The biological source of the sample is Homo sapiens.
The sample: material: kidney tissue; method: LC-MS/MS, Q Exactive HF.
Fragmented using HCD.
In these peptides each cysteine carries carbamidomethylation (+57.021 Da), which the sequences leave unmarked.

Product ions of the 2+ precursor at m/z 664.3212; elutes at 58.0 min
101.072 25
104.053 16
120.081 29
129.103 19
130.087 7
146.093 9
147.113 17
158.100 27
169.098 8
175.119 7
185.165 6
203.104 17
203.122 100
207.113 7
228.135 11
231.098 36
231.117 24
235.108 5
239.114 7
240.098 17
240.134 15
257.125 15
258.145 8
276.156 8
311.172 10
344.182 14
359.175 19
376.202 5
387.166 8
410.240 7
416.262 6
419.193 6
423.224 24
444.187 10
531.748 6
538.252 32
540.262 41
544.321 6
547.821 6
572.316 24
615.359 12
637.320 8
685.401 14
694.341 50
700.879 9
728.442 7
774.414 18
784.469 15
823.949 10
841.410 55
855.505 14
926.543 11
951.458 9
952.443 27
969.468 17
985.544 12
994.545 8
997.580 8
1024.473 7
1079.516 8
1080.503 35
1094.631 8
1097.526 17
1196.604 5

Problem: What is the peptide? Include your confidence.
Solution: MVQQFGVDFEK
Match confidence: 99%
Alternative assignments: none close

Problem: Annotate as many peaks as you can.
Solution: imm Q = 101.07, imm M = 104.05, imm F = 120.08, y1-H2O = 129.10, y1-NH3 = 130.09, y1 = 147.11, a2 = 203.12, VQ internal = 228.14, b2 = 231.12, QQ internal = 257.13, y2-H2O = 258.15, y2 = 276.16, b3 = 359.18, FGVD internal = 419.19, y3 = 423.22, y4 = 538.25, y9-H2O 2+ = 540.26, y5 = 637.32, y6 = 694.34, y7 = 841.41, y8-H2O = 951.46, y8-NH3 = 952.44, y8 = 969.47, y9-H2O = 1079.52, y9-NH3 = 1080.50, y9 = 1097.53, y10 = 1196.60
Probable second peptide in the scan: TEIVFTGEKEQLAQAVAR/3 at m/z 664.02, with y1 = 175.12, b2 = 231.10, b3 = 344.18, y4 = 416.26, y5 = 544.32, y6 = 615.36, y7 = 728.44, y9 = 985.54